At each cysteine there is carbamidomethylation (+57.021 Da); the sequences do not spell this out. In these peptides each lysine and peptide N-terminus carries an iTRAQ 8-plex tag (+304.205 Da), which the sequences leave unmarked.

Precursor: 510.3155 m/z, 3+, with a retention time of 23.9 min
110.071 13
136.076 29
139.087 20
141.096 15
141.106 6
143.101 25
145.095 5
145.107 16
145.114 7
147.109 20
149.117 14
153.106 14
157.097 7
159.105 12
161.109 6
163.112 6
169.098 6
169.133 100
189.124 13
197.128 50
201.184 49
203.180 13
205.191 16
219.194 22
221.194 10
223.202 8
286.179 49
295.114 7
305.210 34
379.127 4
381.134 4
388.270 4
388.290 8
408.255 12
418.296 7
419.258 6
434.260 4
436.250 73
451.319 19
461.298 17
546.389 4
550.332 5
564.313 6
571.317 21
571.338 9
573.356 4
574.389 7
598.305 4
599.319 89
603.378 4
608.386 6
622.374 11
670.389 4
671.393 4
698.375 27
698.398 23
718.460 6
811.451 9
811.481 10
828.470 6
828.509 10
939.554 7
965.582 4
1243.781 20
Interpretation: MYVLKPVA (0.99)
Precursor error: -4.0 ppm; Backbone bonds with an ion: 6 of 7; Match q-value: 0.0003; Order taken from the database: V7-A8
Ions assigned: immonium Y (136.076); y2 (189.124); y3 (286.179); a1 (408.255); b1 (436.250); a2 (571.317); b2 (599.319); a3 (670.389); b3 (698.375); b4 (811.481); b5 (1243.781)

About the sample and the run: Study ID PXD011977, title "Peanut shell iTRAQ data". The sample material stems from Arachis hypogaea. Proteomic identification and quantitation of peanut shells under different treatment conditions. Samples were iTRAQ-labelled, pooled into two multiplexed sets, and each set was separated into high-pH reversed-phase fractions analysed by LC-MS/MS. Sample conditions: run type: fraction series; material: shell; extract: high-pH reversed-phase peptide fraction; itraq channels: mixed treatment conditions. The sample was digested using trypsin. Instrument: TripleTOF 5600.